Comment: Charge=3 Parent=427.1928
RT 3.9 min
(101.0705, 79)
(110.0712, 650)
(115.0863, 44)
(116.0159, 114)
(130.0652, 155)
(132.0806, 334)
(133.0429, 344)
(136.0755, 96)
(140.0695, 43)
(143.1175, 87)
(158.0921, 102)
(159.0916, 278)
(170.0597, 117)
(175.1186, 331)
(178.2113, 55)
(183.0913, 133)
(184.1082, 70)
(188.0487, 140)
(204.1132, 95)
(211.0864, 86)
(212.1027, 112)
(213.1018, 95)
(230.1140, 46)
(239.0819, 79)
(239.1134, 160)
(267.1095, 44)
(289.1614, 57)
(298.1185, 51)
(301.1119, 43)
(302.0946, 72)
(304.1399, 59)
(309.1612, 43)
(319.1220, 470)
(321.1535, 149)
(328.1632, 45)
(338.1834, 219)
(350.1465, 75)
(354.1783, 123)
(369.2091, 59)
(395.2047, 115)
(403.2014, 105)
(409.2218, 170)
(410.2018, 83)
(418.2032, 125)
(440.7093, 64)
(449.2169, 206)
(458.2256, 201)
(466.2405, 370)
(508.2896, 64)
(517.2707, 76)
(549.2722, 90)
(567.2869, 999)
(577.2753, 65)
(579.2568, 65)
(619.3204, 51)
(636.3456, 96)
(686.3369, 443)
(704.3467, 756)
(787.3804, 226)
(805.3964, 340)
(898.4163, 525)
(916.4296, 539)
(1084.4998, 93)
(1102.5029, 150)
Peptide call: C(cam)WQTHTQYR
How sure: confident
Modified residues: carbamidomethylation on C1
Elemental formula: C55H78N18O16S
Calculated mass: 1278.5564 Da
Error: +0.1 ppm
Intensity explained: 66%
Backbone bonds with an ion: 6 of 8
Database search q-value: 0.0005
Neutral mass: 1278.557 Da
Order taken from the database: C1-Q3
What each peak is:
y1 175.1186
y2 338.1834
y3 466.2405
y4 567.2869
y5 704.3467
y6 805.3964
y6^2+ 403.2014
y1-NH3 158.0921
y2-NH3 321.1535
y3-NH3 449.2169
y4-H2O 549.2722
y5-H2O 686.3369
y6-H2O 787.3804
y7-NH3 916.4296
y7-H2O^2+ 458.2256
y8-NH3 1102.5029
a1 133.0429
a2 319.1220
QT-H2O internal 212.1027
QT internal 230.1140
TH internal 239.1134
immonium Q 101.0705
immonium H 110.0712
immonium Y 136.0755
immonium W 159.0916

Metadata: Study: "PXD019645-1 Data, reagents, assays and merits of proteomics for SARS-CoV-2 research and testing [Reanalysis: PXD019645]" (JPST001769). Protein cleavage by trypsin. For these measurements the instrument was Orbitrap Fusion Lumos.